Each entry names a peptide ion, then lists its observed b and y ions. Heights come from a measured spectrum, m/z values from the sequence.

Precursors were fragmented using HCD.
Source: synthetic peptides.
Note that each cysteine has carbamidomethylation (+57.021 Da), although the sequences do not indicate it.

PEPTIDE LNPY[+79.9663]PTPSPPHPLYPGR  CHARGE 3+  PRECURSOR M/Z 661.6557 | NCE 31
175.119[10] y1, 228.134[21] b2, 329.193[15] y3, 351.700[17] y6^2, 420.230[10] y7^2,
492.257[12] y4, 517.283[73] y9^2, 560.799[8] y10^2, 568.217[2] b4, 605.341[2] y5,
609.325[48] y11^2, 659.849[8] y12^2, 702.393[100] y6, 708.375[52] y13^2, 829.890[6] y14^2,
839.452[10] y7, 878.416[19] y15^2, 936.505[15] y8, 1033.558[15] y9, 1120.590[2] y10,
1217.643[15] y11, 1415.743[4] y13

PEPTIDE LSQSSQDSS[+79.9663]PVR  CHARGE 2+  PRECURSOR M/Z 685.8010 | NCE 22
175.119[21] y1, 201.123[10] b2, 329.182[12] b3, 371.240[23] y3, 416.214[23] b4,
503.246[9] b5, 538.238[15] y4, 585.743[90] y10^2, 625.271[25] y5, 629.259[56] y11^2,
631.305[11] b6, 740.297[35] y6, 746.332[17] b7, 833.364[7] b8, 868.356[20] y7,
955.388[56] y8, 1000.362[5] b9, 1042.420[100] y9, 1170.479[8] y10, 1196.483[7] b11,
1257.511[9] y11

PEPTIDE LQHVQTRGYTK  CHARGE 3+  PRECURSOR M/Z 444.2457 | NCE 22
147.113[2] y1, 242.150[16] b2, 379.209[4] b3, 427.230[3] y7^2, 432.246[1] b7^2,
476.764[12] y8^2, 542.288[2] b9^2, 545.294[100] y9^2, 592.812[5] b10^2, 609.323[9] y10^2,
853.453[2] y7

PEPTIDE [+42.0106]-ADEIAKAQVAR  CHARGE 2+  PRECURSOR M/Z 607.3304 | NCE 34
175.119[19] y1, 229.082[33] b2, 246.156[6] y2, 336.711[5] y6^2, 345.224[6] y3,
358.124[75] b3, 372.230[9] y7^2, 428.772[16] y8^2, 471.209[22] b4, 473.283[16] y4,
493.293[14] y9^2, 544.320[58] y5, 550.807[16] y10^2, 672.415[49] y6, 741.378[3] b7,
743.452[100] y7, 856.536[23] y8, 985.579[4] y9, 1100.606[3] y10

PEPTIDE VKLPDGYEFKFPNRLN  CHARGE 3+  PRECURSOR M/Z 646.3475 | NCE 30
133.061[6] y1, 228.171[26] b2, 307.174[3] y5^2, 341.255[25] b3, 380.709[2] y6^2,
444.756[2] y7^2, 516.289[2] y4, 613.342[39] y5, 692.854[13] y11^2, 750.367[6] y12^2,
760.410[20] y6, 773.419[2] b7, 798.894[100] y13^2, 846.449[3] b14^2, 855.436[63] y14^2,
888.505[8] y7, 902.462[2] b8, 919.483[6] y15^2, 1035.573[5] y8, 1049.530[2] b9,
1164.616[3] y9

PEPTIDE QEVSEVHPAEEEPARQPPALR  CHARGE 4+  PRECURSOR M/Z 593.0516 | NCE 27
258.108[7] b2, 503.301[9] y9^2, 520.943[20] y14^3, 566.629[13] y15^3, 567.823[4] y10^2,
599.652[16] y16^3, 632.344[2] y11^2, 642.666[18] y17^3, 671.676[100] y18^3, 696.865[4] y12^2,
704.699[36] y19^3, 732.384[4] y13^2, 747.713[4] y20^3, 780.910[56] y14^2, 849.440[4] y15^2

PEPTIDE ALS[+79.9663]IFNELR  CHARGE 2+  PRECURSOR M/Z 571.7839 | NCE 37
175.119[14] y1, 185.128[12] b2, 288.203[23] y2, 339.682[3] y5^2, 352.127[5] b3,
417.246[8] y3, 531.289[31] y4, 678.357[100] y5, 791.441[20] y6, 958.439[10] y7

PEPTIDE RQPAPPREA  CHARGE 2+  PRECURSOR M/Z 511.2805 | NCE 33
227.132[10] b4^2, 275.658[11] b5^2, 285.167[36] b2, 369.201[6] y7^2, 402.235[48] b7^2,
453.257[90] b4, 466.757[28] b8^2, 472.251[9] y4, 550.310[9] b5, 569.304[26] y5,
640.341[5] y6, 737.394[100] y7, 865.453[41] y8